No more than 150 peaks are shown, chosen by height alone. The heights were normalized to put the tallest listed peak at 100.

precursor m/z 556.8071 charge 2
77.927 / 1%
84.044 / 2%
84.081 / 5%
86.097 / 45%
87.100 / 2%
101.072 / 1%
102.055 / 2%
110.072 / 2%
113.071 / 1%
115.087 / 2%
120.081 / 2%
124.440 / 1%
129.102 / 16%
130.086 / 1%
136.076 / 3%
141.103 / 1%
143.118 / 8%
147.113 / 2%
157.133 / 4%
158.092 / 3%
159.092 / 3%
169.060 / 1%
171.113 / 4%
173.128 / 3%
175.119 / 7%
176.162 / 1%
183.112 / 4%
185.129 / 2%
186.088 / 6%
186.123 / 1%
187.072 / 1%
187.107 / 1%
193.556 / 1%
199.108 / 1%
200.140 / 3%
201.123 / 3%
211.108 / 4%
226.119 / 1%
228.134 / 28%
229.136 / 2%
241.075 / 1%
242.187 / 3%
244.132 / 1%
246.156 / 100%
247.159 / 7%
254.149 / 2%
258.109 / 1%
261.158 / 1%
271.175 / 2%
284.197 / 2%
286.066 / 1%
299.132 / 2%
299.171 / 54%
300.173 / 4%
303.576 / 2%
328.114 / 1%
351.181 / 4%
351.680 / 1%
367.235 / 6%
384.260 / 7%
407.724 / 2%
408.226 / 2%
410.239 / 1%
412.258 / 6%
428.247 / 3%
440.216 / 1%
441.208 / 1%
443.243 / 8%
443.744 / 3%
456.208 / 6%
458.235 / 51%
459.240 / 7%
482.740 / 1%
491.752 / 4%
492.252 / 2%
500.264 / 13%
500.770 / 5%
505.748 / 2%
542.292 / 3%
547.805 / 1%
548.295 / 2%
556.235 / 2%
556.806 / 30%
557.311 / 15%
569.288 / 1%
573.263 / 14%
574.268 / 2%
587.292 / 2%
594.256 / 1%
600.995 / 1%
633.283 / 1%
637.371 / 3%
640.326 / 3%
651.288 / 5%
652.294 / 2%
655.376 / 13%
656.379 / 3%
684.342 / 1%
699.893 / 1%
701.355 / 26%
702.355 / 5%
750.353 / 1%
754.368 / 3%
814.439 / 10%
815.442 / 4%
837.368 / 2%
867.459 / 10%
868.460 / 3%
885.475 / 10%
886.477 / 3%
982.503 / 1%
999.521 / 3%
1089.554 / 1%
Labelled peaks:
175.119  y1 +R
246.156  y2 +A
458.235  y4 +PD
573.263  y5 +D
701.355  y6 +K
351.181  y6 2+
814.439  y7 +I
407.724  y7 2+
885.475  y8 +A
443.243  y8 2+
999.521  y9 +N
500.264  y9 2+
228.134  b2 +IN
299.171  b3 +A
412.258  b4 +I
655.376  b6 +KD
867.459  b8 +PD
158.092  y1-NH3
441.208  y4-NH3
491.752  y9-NH3 2+
211.108  b2-NH3
637.371  b6-H2O
200.140  a2
271.175  a3
384.260  a4
547.805  precursor-H2O 2+
548.295  precursor-NH3 2+
556.806  precursor 2+
157.133  int AI-CO
185.129  int AI
186.088  int NA
187.072  int DA
242.187  int IK
328.114  int DPD
428.247  int AIKD
456.208  int KDPD
84.081  imm. K-NH3
86.097  imm. L/I
87.100  imm. L/I M+1
229.136  b2 M+1
247.159  y2 M+1
300.173  b3 M+1
351.680  y6 2+ M+1
408.226  y7 2+ M+1
443.744  y8 2+ M+1
459.240  y4 M+1
492.252  y9-NH3 2+ M+1
500.770  y9 2+ M+1
557.311  precursor 2+ M+1
574.268  y5 M+1
656.379  b6 M+1
702.355  y6 M+1
815.442  y7 M+1
868.460  b8 M+1
886.477  y8 M+1
Candidate: INAIKDPDAR - high
Mods: none
Chemical formula: C47H81N15O16
Mass error: +1.0 ppm
Bond coverage: 8 of 9
From protein: NADH dehydrogenase [ubiquinone] 1 alpha subcomplex subunit 9, mitochondrial (NDUFA9, P34943)
Protein's organism: Bos taurus
Observed mass: 1111.600 Da
Order not fixed by the main ion series: P7-D8

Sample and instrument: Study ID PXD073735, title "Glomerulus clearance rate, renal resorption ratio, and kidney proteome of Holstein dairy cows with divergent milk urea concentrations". Organism of origin: Bos taurus. Conditions of this sample: strain: German Holstein; material: kidney cortex and medulla; medium: total mixed ration, 15% crude protein. For digestion, trypsin was used. Run on Q Exactive HF.